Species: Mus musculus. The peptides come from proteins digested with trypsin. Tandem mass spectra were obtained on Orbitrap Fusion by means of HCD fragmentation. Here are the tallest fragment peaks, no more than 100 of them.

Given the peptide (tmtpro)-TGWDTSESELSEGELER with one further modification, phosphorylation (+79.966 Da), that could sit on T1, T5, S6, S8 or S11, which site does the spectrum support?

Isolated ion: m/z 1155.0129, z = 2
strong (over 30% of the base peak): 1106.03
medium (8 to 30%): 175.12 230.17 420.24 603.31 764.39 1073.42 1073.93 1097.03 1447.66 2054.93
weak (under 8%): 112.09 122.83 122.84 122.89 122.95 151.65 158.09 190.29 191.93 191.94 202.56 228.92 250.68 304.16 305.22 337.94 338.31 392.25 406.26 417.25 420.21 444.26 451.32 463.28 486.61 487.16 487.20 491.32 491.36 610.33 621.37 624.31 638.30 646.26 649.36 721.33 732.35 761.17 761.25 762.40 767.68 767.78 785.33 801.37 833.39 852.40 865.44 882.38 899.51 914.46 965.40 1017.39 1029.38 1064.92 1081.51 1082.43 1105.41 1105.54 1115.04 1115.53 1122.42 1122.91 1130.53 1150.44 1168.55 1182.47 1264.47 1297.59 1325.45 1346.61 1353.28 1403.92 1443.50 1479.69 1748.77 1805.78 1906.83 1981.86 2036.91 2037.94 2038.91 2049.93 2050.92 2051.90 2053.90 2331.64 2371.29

The site is S11: (tmtpro)-TGWDTSESELS(ph)EGELER. Ion evidence (b8 at 1168.55 and b9 at 1297.59) fits S11, not S8. S11 accounts for b7 at 1081.51, b8 at 1168.55 and b9 at 1297.59, which S6 cannot do. Agreement with b5 at 865.44, b7 at 1081.51 and b9 at 1297.59 is found for S11 but not for T5.

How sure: very strong, 99%
Labelled peaks:
112.09,imm R-NH3
158.09,y1-NH3
175.12,y1
304.16,y2
305.22,cleaved tag
406.26,b1
417.25,y3
463.28,b2
603.31,y5
621.37,a3
649.36,b3
732.35,y6
764.39,b4
801.37,y7-H3PO4
865.44,b5
914.46,y8-H3PO4
1081.51,b7
1106.03,precursor-H3PO4++
1130.53,y10-H3PO4
1168.55,b8
1297.59,b9
1346.61,y12-H3PO4
1447.66,y13-H3PO4
1479.69,b11-H3PO4
1748.77,y15-H3PO4
1805.78,y16-H3PO4
2036.91,b16-H3PO4